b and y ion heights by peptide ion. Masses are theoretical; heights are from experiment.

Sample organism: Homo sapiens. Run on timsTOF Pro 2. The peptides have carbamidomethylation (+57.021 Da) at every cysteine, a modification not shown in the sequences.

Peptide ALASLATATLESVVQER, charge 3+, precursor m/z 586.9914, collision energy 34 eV
304.162  49.0 (y2)
343.198  66.7 (b4)
432.220  89.6 (y3)
527.319  68.8 (b6)
531.289  9.4 (y4)
628.366  54.2 (b7)
630.357  50.0 (y5)
699.404  41.7 (b8)
717.389  33.3 (y6)
800.451  72.9 (b9)
846.432  58.3 (y7)
959.516  100.0 (y8)
1042.578  62.5 (b11)
1060.563  49.0 (y9)
1131.600  36.5 (y10)
1228.678  96.9 (b13)
1232.648  43.8 (y11)
1303.685  65.6 (y12)

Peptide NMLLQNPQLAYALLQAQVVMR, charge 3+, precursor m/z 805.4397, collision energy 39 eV
246.091  100.0 (b2)
306.159  42.0 (y2)
359.175  72.3 (b3)
405.228  46.4 (y3)
416.229  43.8 (y7++)
472.259  75.9 (b4)
504.296  72.3 (y4)
564.832  76.8 (y10++)
600.317  69.6 (b5)
632.355  46.4 (y5)
703.392  87.5 (y6)
714.360  38.4 (b6)
831.451  72.3 (y7)
908.001  68.8 (y16++)
939.472  45.5 (b8)
944.535  57.1 (y8)
1052.556  55.4 (b9)
1057.619  61.6 (y9)
1123.593  50.0 (b10)
1128.656  62.5 (y10)
1291.719  19.6 (y11)
1357.693  21.4 (b12)
1362.756  39.3 (y12)
1470.777  42.0 (b13)
1475.840  22.3 (y13)

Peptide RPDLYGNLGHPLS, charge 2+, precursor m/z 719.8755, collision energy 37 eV
316.187  60.0 (y3)
510.267  44.6 (y5)
702.357  97.3 (b6)
816.400  51.8 (b7)
929.484  45.5 (b8)
986.505  26.4 (b9)
1070.563  69.1 (y10)
1123.564  100.0 (b10)

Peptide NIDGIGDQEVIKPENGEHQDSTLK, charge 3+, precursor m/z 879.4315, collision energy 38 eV
228.134  58.9 (b2)
361.245  67.4 (y3)
400.183  58.9 (b4)
448.277  60.0 (y4)
513.267  30.5 (b5)
677.815  64.2 (y12++)
685.315  43.2 (b7)
741.863  62.1 (y13++)
976.490  79.0 (y17++)
1014.485  18.9 (y9)
1034.003  65.3 (y18++)
1062.514  90.5 (y19++)
1147.567  100.0 (y21++)
1154.569  25.3 (b11)
1205.080  97.9 (y22++)
1354.623  47.4 (y12)

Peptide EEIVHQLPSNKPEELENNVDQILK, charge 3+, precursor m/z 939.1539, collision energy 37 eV
638.338  42.5 (b11++)
736.362  86.2 (b6)
751.386  22.5 (b13++)
770.896  83.7 (y13++)
829.478  16.2 (y7)
849.446  40.0 (b7)
943.521  11.2 (y8)
946.499  11.2 (b8)
984.008  100.0 (y17++)
1040.550  70.0 (y18++)
1104.579  83.7 (y19++)
1147.574  63.8 (b10)
1173.108  27.5 (y20++)
1278.632  68.8 (b22++)

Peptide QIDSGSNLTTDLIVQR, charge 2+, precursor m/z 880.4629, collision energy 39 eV
303.178  69.1 (y2)
402.246  20.2 (y3)
444.209  100.0 (b4)
501.230  31.9 (b5)
515.330  59.6 (y4)
588.262  22.3 (b6)
628.414  74.5 (y5)
702.305  50.0 (b7)
743.441  80.9 (y6)
815.389  81.9 (b8)
844.489  77.6 (y7)
916.437  45.8 (b9)
945.536  46.8 (y8)
1017.485  21.3 (b10)
1058.620  55.3 (y9)
1172.663  48.9 (y10)
1358.680  88.3 (b13)
1403.749  34.0 (y13)
1518.776  23.4 (y14)
1585.807  27.7 (b15)

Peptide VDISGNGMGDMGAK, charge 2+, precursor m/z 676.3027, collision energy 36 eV
578.260  61.2 (y6)
643.305  87.4 (b7)
766.322  100.0 (y8)
880.365  64.1 (y9)
937.387  35.0 (y10)
1024.419  68.9 (y11)
1252.530  31.1 (y13)

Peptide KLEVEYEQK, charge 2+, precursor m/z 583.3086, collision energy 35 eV
242.186  36.0 (b2)
275.171  39.7 (y2)
371.229  11.8 (b3)
404.214  42.2 (y3)
470.297  49.1 (b4)
567.277  51.6 (y4)
599.340  100.0 (b5)
696.320  29.8 (y5)
762.403  62.1 (b6)
795.388  91.9 (y6)
891.446  54.1 (b7)
924.431  91.9 (y7)
1019.504  24.2 (b8)
1037.515  31.7 (y8)

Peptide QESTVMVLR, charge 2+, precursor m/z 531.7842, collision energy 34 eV
258.108  48.5 (b2)
288.203  15.9 (y2)
387.271  29.9 (y3)
518.312  100.0 (y4)
617.380  30.2 (y5)
718.428  26.9 (y6)
805.460  73.4 (y7)
934.503  9.0 (y8)

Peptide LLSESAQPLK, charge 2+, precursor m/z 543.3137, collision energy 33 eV
227.175  8.3 (b2)
260.197  31.0 (y2)
314.207  14.6 (b3)
357.250  91.4 (y3)
485.308  14.2 (y4)
556.345  8.6 (y5)
643.377  62.9 (y6)
772.420  46.3 (y7)
859.452  100.0 (y8)
972.536  26.5 (y9)

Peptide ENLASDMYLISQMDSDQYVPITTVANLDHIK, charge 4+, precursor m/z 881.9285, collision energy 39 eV
515.246  68.5 (b5)
630.273  72.8 (b6)
661.377  92.4 (y12++)
710.912  98.9 (y13++)
739.410  19.6 (y6)
761.313  37.0 (b7)
810.447  22.8 (y7)
913.986  9.8 (y16++)
924.377  58.7 (b8)
957.502  100.0 (y17++)
1037.461  68.5 (b9)
1111.611  44.6 (y10)
1188.081  29.3 (y21++)
1224.695  52.2 (y11)
1237.577  19.6 (b11)
1321.747  28.3 (y12)